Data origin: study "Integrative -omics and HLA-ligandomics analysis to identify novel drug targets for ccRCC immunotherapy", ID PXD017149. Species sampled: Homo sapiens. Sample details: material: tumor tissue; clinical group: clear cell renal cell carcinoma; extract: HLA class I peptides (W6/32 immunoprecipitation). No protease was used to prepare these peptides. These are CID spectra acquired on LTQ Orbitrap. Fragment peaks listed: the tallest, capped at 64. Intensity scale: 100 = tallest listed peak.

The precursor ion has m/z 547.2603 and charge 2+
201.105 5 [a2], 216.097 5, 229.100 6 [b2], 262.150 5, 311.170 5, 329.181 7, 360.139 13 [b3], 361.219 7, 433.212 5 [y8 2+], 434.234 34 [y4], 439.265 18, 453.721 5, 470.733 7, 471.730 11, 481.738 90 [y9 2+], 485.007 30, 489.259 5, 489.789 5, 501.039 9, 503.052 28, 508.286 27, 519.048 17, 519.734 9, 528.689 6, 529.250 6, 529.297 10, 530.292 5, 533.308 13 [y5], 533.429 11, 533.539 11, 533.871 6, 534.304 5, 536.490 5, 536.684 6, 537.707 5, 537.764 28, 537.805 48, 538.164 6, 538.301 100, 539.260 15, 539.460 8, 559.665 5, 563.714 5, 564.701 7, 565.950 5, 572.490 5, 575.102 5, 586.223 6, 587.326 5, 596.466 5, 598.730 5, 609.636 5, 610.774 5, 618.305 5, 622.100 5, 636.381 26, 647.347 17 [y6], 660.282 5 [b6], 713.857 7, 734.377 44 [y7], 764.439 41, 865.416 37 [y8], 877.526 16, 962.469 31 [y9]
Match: MPMSNVGTTR [99%]
Calculated monoisotopic mass: 1092.5056 Da; Precursor error: +0.4 ppm; Matched intensity: 32%; Bonds covered: 6 of 9; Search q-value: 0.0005; Protein match: B-cell CLL/lymphoma 9-like protein (BCL9L, Q86UU0); Position in protein: 877-886; Protein's organism: Homo sapiens; Precursor neutral mass: 1092.506 Da
Likely co-fragmented peptide: NTIQKFVSR, charge 2, m/z 546.81; its peaks: 216.097 is b2, 262.150 is y2, 329.181 is b3, 361.219 is y3, 508.286 is y4, 636.381 is y5, 764.439 is y6, 877.526 is y7